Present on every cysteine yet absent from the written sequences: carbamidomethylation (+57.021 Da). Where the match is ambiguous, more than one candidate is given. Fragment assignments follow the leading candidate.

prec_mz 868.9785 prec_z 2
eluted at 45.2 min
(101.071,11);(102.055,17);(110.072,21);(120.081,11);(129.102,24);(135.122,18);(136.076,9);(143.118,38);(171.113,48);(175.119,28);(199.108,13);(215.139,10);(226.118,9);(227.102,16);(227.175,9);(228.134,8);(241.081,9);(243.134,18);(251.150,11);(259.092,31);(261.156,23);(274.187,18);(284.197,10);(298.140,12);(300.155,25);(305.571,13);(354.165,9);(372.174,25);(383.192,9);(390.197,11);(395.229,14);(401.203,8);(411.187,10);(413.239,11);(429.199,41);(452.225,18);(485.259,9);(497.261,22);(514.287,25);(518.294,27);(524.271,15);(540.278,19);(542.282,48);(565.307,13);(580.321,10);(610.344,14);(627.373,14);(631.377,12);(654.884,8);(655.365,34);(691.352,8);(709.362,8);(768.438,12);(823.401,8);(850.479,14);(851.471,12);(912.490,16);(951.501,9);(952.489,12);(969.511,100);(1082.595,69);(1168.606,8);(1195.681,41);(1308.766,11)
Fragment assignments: 261.156 = y2 +NK, 390.197 = y3 +E, 518.294 = y4 +K, 631.377 = y5 +L, 912.490 = y8 +GSH, 485.259 = y9++ +G, 1082.595 = y10 +I, 1195.681 = y11 +L, 1308.766 = y12 +L, 654.884 = y12++, 171.113 = b2 +GL, 300.155 = b3 +E, 429.199 = b4 +E, 542.282 = b5 +L, 655.365 = b6 +L, 610.344 = b12++, 129.102 = y1-H2O, 952.489 = y9-NH3, 411.187 = b4-H2O, 524.271 = b5-H2O, 143.118 = a2, 401.203 = a4, 514.287 = a5, 627.373 = a6, 215.139 = internal LE-CO, 227.175 = internal LL, 228.134 = internal IGG, 241.081 = internal EE-H2O, 243.134 = internal LE, 251.150 = internal HL, 259.092 = internal EE, 284.197 = internal LIG, 354.165 = internal LEE-H2O, 372.174 = internal LEE, 102.055 = immonium E, 110.072 = immonium H
Peptide matches:
  GLEELLIGGSHLKENK, 99%
Calculated mass: 1735.9468 Da
Explained intensity: 63%
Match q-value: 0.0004
Neutral mass: 1735.942 Da
Residues whose order the peaks leave open: G1-L2, G9-H11, N15-K16

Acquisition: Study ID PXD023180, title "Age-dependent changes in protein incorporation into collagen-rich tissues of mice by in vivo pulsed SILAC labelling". Sample: Mus musculus. Conditions of this sample: treatment: pulsed SILAC heavy lysine diet. The enzyme used for digestion was trypsin. Precursor fragmentation: HCD.